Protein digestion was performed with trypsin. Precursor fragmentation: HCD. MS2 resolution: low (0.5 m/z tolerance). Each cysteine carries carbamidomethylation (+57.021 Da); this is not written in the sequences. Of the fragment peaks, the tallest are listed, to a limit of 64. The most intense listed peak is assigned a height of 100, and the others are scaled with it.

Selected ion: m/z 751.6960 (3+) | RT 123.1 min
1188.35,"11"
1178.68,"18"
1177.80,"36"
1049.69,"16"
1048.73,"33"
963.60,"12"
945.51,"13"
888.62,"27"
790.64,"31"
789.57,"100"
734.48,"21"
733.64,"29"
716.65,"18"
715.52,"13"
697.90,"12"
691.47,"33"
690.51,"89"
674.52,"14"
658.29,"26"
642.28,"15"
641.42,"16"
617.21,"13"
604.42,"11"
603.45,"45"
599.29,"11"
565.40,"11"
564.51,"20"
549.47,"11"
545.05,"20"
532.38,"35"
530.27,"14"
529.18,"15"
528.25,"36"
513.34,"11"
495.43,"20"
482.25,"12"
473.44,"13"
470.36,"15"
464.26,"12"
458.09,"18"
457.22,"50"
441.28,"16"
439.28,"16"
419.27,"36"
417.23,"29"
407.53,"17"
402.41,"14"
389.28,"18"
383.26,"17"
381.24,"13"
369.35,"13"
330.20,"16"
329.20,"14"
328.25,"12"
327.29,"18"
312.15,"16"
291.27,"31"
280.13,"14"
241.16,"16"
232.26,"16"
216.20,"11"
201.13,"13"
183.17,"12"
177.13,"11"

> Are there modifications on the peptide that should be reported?
Nope.

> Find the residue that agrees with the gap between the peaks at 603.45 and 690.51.
With a residue mass of 87.03, serine (S) matches the gap of 87.06.

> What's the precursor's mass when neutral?
Subtract 1.00728 from the m/z and multiply the result by 3: 2252.066 Da.

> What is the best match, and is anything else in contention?
QSEEAISSMLECVVSALQSGK
Reliability: firm

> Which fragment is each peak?
b2 at 216.20; y3 at 291.27; b3-H2O at 327.29; y4 at 419.27; b4-NH3 at 457.22; b4-NH3 13C at 458.09; b5-NH3 at 528.25; b5-NH3 13C at 529.18; y5 at 532.38; y6 at 603.45; y6 13C at 604.42; b6-NH3 at 641.42; b6 at 658.29; b12-H2O++ at 674.52; y7 at 690.51; y7 13C at 691.47; y8 at 789.57; y8 13C at 790.64; y9 at 888.62; b9-H2O at 945.51; b9 at 963.60; y10 at 1048.73; y10 13C at 1049.69; y11 at 1177.80; y11 13C at 1178.68

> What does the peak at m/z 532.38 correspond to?
The signal at m/z 532.38 corresponds to y5, namely the last 5 residues (LQSGK), charge 1+.